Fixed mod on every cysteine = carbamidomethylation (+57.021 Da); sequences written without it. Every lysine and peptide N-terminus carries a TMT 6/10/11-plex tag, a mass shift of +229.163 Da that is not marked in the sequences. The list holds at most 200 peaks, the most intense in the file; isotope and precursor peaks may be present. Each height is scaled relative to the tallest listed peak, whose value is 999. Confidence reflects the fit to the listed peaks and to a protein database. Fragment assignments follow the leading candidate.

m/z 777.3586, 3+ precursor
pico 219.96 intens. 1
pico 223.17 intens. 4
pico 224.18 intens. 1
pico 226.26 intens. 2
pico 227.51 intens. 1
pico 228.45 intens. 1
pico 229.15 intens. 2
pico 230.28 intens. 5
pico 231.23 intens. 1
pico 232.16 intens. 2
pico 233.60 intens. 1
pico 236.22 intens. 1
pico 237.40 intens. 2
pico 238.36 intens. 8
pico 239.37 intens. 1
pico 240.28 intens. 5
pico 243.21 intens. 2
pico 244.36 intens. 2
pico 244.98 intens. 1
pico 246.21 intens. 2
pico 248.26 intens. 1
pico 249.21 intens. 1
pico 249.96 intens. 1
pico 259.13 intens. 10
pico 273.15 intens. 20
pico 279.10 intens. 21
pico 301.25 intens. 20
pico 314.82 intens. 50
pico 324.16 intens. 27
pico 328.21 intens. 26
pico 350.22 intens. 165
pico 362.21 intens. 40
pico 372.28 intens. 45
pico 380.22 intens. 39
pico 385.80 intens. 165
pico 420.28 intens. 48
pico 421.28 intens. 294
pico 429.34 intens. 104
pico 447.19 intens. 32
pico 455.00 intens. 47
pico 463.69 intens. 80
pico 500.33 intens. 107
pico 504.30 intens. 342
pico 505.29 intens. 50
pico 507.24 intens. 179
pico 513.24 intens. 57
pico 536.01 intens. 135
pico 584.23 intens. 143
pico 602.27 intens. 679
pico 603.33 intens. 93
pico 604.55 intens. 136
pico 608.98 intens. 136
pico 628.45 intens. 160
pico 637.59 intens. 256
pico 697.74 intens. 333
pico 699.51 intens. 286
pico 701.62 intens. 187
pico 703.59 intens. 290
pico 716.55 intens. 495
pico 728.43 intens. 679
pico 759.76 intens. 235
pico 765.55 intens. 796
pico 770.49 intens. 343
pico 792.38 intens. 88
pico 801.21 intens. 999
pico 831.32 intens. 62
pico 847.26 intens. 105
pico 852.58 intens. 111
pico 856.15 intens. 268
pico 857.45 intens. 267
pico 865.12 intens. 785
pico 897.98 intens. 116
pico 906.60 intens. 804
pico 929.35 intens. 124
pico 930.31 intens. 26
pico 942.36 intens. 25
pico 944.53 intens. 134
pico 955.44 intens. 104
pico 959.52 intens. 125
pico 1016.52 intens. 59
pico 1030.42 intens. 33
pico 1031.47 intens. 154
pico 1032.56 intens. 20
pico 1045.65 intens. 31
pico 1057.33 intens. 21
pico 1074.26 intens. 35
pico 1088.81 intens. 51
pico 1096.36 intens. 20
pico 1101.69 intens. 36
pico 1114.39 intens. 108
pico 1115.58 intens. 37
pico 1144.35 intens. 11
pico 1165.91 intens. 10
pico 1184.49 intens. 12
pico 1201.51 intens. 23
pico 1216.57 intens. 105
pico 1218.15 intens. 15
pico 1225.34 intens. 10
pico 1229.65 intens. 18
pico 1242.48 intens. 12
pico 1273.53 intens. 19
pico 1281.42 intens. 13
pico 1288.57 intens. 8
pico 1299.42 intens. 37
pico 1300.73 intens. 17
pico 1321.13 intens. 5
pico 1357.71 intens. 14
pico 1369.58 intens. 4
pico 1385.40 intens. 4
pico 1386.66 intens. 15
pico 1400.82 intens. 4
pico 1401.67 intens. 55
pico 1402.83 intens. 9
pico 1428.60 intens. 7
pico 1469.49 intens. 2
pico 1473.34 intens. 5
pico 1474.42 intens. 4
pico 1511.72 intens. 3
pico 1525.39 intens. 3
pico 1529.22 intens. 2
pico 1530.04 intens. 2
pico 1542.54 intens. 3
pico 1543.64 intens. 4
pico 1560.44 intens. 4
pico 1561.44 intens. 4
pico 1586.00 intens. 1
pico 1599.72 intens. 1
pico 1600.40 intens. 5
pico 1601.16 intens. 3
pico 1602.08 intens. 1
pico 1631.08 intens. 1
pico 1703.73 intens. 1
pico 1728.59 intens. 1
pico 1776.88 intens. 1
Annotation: 801.21 = b15^2 or y7, 906.60 = b17-H3PO4^2, 765.55 = b14^2, 865.12 = b16^2, 602.27 = y5, 770.49 = b6, 504.30 = y5-H3PO4, 421.28 = y4, 699.51 = b5, 856.15 = b16-H2O^2, 857.45 = b7, 637.59 = b12^2, 701.62 = b13^2, 350.22 = b5^2, 385.80 = b6^2, 628.45 = b4, 1031.47 = b9, 584.23 = y5-H2O, 608.98 = b11^2, 536.01 = b10-H2O^2, 944.53 = b8, 959.52 = y9-H3PO4, 929.35 = y8, 1114.39 = y10, 500.33 = b3, 1216.57 = b11, 955.44 = b17^2 or b18-H3PO4^2, 429.34 = b7^2, 603.33 = y5 isotope, 831.32 = y8-H3PO4, 1016.52 = y10-H3PO4, 1401.67 = b13, 1088.81 = b10, 314.82 = b4^2, 505.29 = y5-H3PO4 isotope, 372.28 = b2, 1299.42 = y12, 1115.58 = y10 isotope, 1074.26 = b20-H2O^2, 1045.65 = b19-H2O^2, 324.16 = y3, 930.31 = y8 isotope, 1201.51 = y12-H3PO4, 1057.33 = y9, 273.15 = a1, 1032.56 = b9 isotope, 1402.83 = b13 isotope
Plausible peptides:
1. AAQQAASSSGQGQQAQT(+79.97)PTGF | 0.99
PTMs: phosphorylation on T17 | Precursor mass error: +0.0 ppm | Explained intensity: 72% | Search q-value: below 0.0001 | Protein match: Isoform 3 of Casein kinase I isoform alpha (CSNK1A1, P48729-3) | Protein positions: 305-325 | Organism: Homo sapiens | Observed mass: 2329.054 Da | Residues the ladder does not order: A1-A2, A15-Q16, T19-F21

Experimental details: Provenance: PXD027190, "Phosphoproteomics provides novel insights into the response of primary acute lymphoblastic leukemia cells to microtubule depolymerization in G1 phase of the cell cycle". Material from Homo sapiens was analysed. The study asks which protein expression and phosphorylation changes follow microtubule depolymerization by vincristine in G1-phase primary acute lymphoblastic leukemia cells. Elutriated G1 cells were treated with vehicle or vincristine for 12 h, with or without palbociclib pretreatment to block death induction, in biological triplicate and measured by TMT-multiplexed phosphoproteomics and total proteomics. RIPA lysis, FASP trypsin/LysC digestion, TMT10-plex labelling, TiO2 and Fe-NTA phosphopeptide enrichment, basic pH RP fractionation into 18 super-fractions, nanoLC C18, Orbitrap Fusion Lumos SPS-MS3. The sample: strain: ALL-5 primary acute lymphoblastic leukemia cells; material: cells (G1 phase, elutriated); health: acute lymphoblastic leukemia; medium: Iscove's Modified Dulbecco's Medium with supplements; extract: phosphopeptide enriched (TiO2 and Fe-NTA). Proteins were subjected to digestion with trypsin. Mass spectrometer used: Orbitrap Fusion Lumos. Fragment masses are of low resolution, good to about 0.5 m/z.